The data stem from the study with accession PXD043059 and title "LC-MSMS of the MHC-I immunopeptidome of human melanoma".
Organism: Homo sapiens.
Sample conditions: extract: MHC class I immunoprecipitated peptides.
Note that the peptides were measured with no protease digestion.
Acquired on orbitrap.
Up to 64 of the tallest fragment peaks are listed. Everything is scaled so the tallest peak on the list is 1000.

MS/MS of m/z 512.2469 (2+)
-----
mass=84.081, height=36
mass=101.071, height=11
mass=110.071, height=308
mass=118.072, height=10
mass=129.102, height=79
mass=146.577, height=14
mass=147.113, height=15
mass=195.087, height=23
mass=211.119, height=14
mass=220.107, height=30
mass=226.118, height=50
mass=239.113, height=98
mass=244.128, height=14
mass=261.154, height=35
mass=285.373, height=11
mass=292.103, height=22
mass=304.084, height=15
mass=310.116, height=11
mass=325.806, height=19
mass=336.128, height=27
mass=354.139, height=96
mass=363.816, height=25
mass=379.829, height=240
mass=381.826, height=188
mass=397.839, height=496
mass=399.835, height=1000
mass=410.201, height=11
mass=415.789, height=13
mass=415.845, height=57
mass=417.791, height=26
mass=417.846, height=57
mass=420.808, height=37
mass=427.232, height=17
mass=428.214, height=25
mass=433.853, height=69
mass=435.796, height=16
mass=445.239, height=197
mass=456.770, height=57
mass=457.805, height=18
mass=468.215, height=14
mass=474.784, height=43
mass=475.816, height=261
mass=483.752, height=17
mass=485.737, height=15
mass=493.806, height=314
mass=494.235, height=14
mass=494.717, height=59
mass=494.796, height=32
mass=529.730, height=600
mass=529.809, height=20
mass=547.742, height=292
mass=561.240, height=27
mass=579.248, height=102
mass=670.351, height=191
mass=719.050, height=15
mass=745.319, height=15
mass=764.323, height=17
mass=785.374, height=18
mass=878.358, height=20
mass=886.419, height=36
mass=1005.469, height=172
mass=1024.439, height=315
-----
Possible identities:
1. HTDPQPSNK - confident
Modified residues: none
Elemental formula: C42H66N14O16
Calculated monoisotopic mass: 1022.4781 Da
Precursor mass error: +1.1 ppm
Intensity explained: 23%
Bond coverage: 6 of 8
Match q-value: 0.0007
Source protein: Centromere-associated protein E (CENPE, Q02224)
Protein positions: 2518-2526
Species: Homo sapiens
Matched peaks: 84.081 -> imm(K-NH3) | 101.071 -> imm(Q) | 110.071 -> imm(H) | 129.102 -> y(1)-H2O | 147.113 -> y(1) | 211.119 -> a(2) | 239.113 -> b(2) | 244.128 -> y(2)-NH3 | 261.154 -> y(2) | 336.128 -> b(3)-H2O | 354.139 -> b(3) | 410.201 -> internal PQPS | 427.232 -> y(4)-H2O | 428.214 -> y(4)-NH3 | 445.239 -> y(4) | 561.240 -> b(5)-H2O | 579.248 -> b(5) | 670.351 -> y(6) | 745.319 -> b(7)-H2O | 785.374 -> y(7) | 886.419 -> y(8)